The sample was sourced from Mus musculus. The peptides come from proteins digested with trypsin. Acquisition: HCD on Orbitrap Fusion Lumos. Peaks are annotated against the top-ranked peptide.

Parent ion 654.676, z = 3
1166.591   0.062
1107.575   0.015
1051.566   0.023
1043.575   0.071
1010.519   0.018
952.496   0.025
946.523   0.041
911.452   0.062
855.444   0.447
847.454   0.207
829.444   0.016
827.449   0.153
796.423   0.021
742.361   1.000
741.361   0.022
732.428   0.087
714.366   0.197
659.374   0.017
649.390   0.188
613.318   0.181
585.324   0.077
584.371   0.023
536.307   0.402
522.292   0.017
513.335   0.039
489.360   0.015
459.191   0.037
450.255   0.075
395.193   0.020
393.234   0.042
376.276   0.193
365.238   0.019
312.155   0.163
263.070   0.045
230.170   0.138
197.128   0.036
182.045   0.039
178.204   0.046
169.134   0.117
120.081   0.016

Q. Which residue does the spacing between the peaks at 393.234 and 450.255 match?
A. Spacing 57.021 -> glycine (G), residue mass 57.021.

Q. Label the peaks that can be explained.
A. y1 = 376.276, y2 = 536.307, y3 = 649.390, y4 = 796.423, y5 = 911.452, y6 = 1010.519, y7 = 1107.575, b1 = 393.234, b2 = 450.255, b3 = 613.318, b4 = 742.361, b5 = 855.444, b6 = 952.496, b7 = 1051.566, b8 = 1166.591, y4-64 = 732.428, y5-64 = 847.454, y6-64 = 946.523, y7-64 = 1043.575, a1 = 365.238, a3 = 585.324, a4 = 714.366, a5 = 827.449, int(PV-28) = 169.134, int(PV) = 197.128, int(DM[Oxidation]) = 263.070, int(PVD) = 312.155, int(PVDM[Oxidation]) = 459.191, cleaved tag = 230.170

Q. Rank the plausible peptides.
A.
1) [TMT6plex]-YGYEIPVDM[Oxidation]LC[Carbamidomethyl]K[TMT6plex] | firm, 99%

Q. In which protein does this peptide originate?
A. Proteasome subunit alpha type-6 (Psma6, Q9QUM9), residues 105 to 116.

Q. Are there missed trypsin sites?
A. Zero.

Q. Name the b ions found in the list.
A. b1, b2, b3, b4, b5, b6, b7 and b8.

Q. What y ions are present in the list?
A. y1, y2, y3, y4, y5, y6 and y7.